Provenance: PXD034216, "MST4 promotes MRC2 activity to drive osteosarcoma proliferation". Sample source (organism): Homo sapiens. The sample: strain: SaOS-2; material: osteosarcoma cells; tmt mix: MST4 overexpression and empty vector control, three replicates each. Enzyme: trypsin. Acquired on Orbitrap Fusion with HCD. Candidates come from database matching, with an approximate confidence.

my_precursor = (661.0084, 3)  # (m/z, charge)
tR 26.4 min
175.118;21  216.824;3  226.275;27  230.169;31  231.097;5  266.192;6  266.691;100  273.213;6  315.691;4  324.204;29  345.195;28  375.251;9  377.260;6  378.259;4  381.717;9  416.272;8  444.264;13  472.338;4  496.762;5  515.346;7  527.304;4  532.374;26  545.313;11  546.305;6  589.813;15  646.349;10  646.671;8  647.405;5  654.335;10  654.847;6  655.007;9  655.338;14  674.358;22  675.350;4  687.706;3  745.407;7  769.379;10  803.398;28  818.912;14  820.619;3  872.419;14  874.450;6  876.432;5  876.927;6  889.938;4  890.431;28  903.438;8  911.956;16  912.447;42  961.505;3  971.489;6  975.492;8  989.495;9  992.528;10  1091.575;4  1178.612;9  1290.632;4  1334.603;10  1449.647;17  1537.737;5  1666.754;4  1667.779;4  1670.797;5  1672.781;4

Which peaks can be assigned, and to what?
175.118: y1, 230.169: cleaved tag, 231.097: internal-TE, 266.691: y2^2, 315.691: y3-NH3^2, 324.204: y3^2, 345.195: b1, 381.717: y4^2, 416.272: a2, 444.264: b2, 496.762: y6^2, 515.346: y2-NH3, 527.304: b3-H2O, 532.374: y2, 545.313: b3, 546.305: y7^2, 589.813: y8^2, 647.405: y3, 654.335: y9^2, 655.007: prec-H2O^3, 655.338: prec-NH3^3, 674.358: b4, 745.407: y4-NH3, 769.379: y11^2, 803.398: b5, 818.912: y12^2, 872.419: b6-H2O, 874.450: y5-NH3, 890.431: b6, 961.505: a7, 971.489: b7-H2O, 975.492: y6-NH3, 989.495: b7, 992.528: y6, 1091.575: y7, 1178.612: y8, 1290.632: y9-NH3, 1334.603: b10, 1449.647: b11, 1537.737: y11

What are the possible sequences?
(tmt)-DVTEESVTEDDK(tmt)R
Chance of being right: 99%

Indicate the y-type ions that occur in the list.
y1, y2, y3, y4, y6, y7, y8, y9, y11 and y12.